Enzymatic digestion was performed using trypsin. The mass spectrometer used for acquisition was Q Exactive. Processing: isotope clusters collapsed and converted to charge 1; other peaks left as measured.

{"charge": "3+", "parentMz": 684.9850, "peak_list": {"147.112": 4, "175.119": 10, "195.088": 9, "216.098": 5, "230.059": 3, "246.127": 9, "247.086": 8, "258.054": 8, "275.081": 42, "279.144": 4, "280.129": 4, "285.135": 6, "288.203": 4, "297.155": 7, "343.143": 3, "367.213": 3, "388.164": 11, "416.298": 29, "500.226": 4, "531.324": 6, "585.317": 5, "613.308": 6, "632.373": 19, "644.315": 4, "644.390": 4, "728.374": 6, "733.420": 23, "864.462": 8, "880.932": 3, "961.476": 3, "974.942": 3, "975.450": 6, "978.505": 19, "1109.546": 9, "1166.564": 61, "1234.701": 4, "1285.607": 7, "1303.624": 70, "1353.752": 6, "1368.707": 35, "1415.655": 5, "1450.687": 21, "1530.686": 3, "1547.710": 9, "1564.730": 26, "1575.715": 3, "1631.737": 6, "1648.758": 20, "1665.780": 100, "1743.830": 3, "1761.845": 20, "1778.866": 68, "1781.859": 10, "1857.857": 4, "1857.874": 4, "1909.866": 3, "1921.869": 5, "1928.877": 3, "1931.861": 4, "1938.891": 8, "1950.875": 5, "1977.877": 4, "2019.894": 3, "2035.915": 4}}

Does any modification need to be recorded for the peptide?
Yes, specifically carbamidomethylation on C2.

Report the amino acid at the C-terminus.
R = arginine.

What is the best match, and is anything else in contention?
NC[+57.0215]LTNFHGMNMTTDKLR 0.99

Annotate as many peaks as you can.
y1+: 175.119
int. HG: 195.088
int. TN: 216.098
a2+: 247.086
b2-NH3+: 258.054
b2+: 275.081
int. FH: 285.135
y2+: 288.203
y6++: 367.213
b3+: 388.164
y3+: 416.298
int. TNFH: 500.226
y4+: 531.324
y5+: 632.373
y6+: 733.420
y7+: 864.462
y15-H2O++: 880.932
y8-NH3+: 961.476
y8+: 978.505
y9+: 1109.546
y10+: 1166.564
y11-H2O+: 1285.607
y11+: 1303.624
y12+: 1450.687
y13-NH3+: 1547.710
y13+: 1564.730
y14-NH3+: 1648.758
y14+: 1665.780
y15-NH3+: 1761.845
y15+: 1778.866
y16-NH3+: 1921.869
y16+: 1938.891

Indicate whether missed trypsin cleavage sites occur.
1 found, after K15.

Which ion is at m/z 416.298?
The peak at m/z 416.298 comes from y3+, that is, the last 3 residues (KLR), charge 1+.